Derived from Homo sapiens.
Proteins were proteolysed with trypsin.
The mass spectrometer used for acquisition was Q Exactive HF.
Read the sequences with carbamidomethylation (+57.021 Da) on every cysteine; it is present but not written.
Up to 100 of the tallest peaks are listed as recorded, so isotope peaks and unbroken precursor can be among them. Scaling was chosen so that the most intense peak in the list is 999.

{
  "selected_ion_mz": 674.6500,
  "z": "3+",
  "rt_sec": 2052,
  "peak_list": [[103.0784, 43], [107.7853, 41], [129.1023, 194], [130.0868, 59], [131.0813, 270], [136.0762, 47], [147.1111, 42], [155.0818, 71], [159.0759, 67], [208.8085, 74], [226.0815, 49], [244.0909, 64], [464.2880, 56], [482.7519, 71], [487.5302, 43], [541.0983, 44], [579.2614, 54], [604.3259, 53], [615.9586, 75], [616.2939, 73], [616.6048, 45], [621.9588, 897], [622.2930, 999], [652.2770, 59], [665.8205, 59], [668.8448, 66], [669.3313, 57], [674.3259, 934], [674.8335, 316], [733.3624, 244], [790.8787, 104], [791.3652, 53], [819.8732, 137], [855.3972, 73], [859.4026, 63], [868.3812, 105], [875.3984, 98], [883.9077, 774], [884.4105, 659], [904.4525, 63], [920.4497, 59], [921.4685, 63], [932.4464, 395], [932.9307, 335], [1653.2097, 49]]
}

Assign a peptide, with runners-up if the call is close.
SAPGEDEECGRVRDFVAK [very strong, 99%]

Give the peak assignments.
129.10 [y1-H2O]; 130.09 [y1-NH3]; 131.08 [a2]; 147.11 [y1]; 155.08 [int PG]; 159.08 [b2]; 464.29 [y4]; 604.33 [y10++]; 621.96 [y16+++]; 622.29 [y16+++ 13C]; 668.84 [y11++]; 733.36 [y12++]; 790.88 [y13++]; 855.40 [y14++]; 875.40 [y15-NH3++]; 883.91 [y15++]; 884.41 [y15++ 13C]; 932.45 [y16++]